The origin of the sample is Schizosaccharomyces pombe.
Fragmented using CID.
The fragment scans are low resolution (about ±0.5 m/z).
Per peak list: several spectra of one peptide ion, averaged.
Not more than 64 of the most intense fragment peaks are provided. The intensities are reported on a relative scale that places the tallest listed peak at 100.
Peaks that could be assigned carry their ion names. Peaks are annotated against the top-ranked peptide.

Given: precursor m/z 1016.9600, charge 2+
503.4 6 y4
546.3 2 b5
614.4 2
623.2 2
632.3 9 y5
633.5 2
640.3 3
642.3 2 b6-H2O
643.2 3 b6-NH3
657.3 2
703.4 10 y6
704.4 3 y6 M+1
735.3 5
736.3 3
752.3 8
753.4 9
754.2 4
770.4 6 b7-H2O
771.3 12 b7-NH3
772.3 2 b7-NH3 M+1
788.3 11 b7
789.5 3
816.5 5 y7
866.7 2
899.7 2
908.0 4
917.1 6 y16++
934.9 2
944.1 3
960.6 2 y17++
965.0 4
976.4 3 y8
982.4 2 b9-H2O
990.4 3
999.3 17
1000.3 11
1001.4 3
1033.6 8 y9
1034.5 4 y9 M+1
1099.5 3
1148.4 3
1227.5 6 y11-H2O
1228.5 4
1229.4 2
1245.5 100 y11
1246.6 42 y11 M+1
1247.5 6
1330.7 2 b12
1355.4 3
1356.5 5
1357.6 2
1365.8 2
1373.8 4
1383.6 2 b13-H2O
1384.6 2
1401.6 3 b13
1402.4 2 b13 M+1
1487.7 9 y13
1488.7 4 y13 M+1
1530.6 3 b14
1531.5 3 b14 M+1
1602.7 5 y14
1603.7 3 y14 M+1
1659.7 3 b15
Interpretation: ISTEDNQPDGC[Carbamidomethyl]LAEENLK
Confidence: near certain, 99%
Monoisotopic mass: 2031.9055 Da; Intensity explained: 68%; Bonds covered: 12 of 17; Protein: Uncharacterized protein C12B10.02c (SPAC12B10.02c, Q10436); Position in protein: 99-116; Species: Schizosaccharomyces pombe